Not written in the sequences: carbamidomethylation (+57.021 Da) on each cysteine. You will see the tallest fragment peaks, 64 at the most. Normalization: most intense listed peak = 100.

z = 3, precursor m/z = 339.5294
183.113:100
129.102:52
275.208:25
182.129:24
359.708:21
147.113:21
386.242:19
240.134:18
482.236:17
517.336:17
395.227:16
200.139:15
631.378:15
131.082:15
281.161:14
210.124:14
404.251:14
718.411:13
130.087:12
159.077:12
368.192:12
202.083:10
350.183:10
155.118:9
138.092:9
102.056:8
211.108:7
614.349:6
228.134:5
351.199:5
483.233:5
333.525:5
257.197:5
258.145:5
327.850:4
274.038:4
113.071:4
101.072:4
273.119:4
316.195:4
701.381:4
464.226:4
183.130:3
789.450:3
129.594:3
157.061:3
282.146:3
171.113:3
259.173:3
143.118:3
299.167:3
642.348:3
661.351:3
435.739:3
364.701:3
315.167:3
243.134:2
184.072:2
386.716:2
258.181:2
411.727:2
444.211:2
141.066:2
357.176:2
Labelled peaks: y1 147.113, y2 275.208, y3 404.251, y4 517.336, y4^2+ 259.173, y5 631.378, y5^2+ 316.195, y6 718.411, y6^2+ 359.708, y7 789.450, y7^2+ 395.227, b2 228.134, b8^2+ 435.739, y1-H2O 129.102, y1-NH3 130.087, y2-H2O 257.197, y2-NH3 258.181, y2-NH3^2+ 129.594, y3-H2O 386.242, y5-NH3 614.349, y6-NH3 701.381, y6-NH3^2+ 351.199, y7-NH3^2+ 386.716, b2-H2O 210.124, b2-NH3 211.108, b3-H2O 281.161, b3-NH3 282.146, b4-H2O 368.192, b5-H2O 482.236, a1 101.072, a2 200.139, precursor-H2O^3+ 333.525, int AS-CO 131.082, int AS-H2O 141.066, int VA-CO 143.118, int AS 159.077, int VA 171.113, int SN-H2O 184.072, int SN 202.083, int EK-H2O 240.134, int LE 243.134, int EK 258.145, int ASN 273.119, int SNL 315.167, int NLE 357.176, int SNLE 444.211, Imm-E 102.056
Match: QVASNLEKK
Match confidence: almost certain, 99%
Modifications: none; Error: +0.2 ppm; Matched intensity: 70%; Backbone bonds with an ion: 7 of 8; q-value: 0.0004; Species: Homo sapiens; Neutral mass: 1015.566 Da; Residues the ladder does not order: Q1-V2

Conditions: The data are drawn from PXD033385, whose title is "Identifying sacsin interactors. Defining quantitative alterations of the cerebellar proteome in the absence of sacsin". The study's record names Homo sapiens and Mus musculus. Experimental condition: strain: SH-SY5Y; material: SH-SY5Y cells differentiated into neurons; genotype: wild type; treatment: anti-sacsin immunoprecipitation; extract: sacsin immunoprecipitation eluate; method: Q Exactive HF. Digestion enzyme: trypsin. The spectra were recorded with HCD fragmentation.